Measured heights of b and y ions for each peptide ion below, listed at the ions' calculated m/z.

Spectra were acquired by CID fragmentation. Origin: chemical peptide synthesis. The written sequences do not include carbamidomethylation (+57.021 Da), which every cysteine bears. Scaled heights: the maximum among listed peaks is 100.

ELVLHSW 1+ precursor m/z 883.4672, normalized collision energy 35
    mz:292.129 ab:2 (y2)
    mz:342.202 ab:1 (b3)
    mz:429.188 ab:41 (y3)
    mz:455.286 ab:29 (b4)
    mz:592.345 ab:63 (b5)
    mz:641.341 ab:6 (y5)
    mz:679.377 ab:100 (b6)

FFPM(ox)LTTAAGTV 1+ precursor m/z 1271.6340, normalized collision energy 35
    mz:620.325 ab:1 (y7)
    mz:652.316 ab:5 (b5)
    mz:733.409 ab:4 (y8)
    mz:753.364 ab:16 (b6)
    mz:854.412 ab:12 (b7)
    mz:880.444 ab:2 (y9)
    mz:925.449 ab:51 (b8)
    mz:977.497 ab:100 (y10)
    mz:996.486 ab:82 (b9)
    mz:1053.507 ab:31 (b10)
    mz:1154.555 ab:60 (b11)

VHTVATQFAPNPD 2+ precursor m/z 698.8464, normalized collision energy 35
    mz:231.098 ab:30 (y2)
    mz:237.135 ab:1 (b2)
    mz:338.182 ab:2 (b3)
    mz:345.140 ab:2 (y3)
    mz:437.251 ab:3 (b4)
    mz:442.193 ab:50 (y4)
    mz:442.735 ab:8 (b8^2)
    mz:478.253 ab:2 (b9^2)
    mz:508.288 ab:5 (b5)
    mz:513.230 ab:21 (y5)
    mz:526.780 ab:3 (b10^2)
    mz:583.801 ab:14 (b11^2)
    mz:609.336 ab:15 (b6)
    mz:632.328 ab:48 (b12^2)
    mz:649.312 ab:5 (y12^2)
    mz:660.299 ab:15 (y6)
    mz:737.394 ab:9 (b7)
    mz:788.357 ab:8 (y7)
    mz:884.462 ab:26 (b8)
    mz:889.405 ab:5 (y8)
    mz:955.500 ab:100 (b9)
    mz:960.442 ab:5 (y9)
    mz:1052.552 ab:4 (b10)
    mz:1160.558 ab:1 (y11)
    mz:1166.595 ab:51 (b11)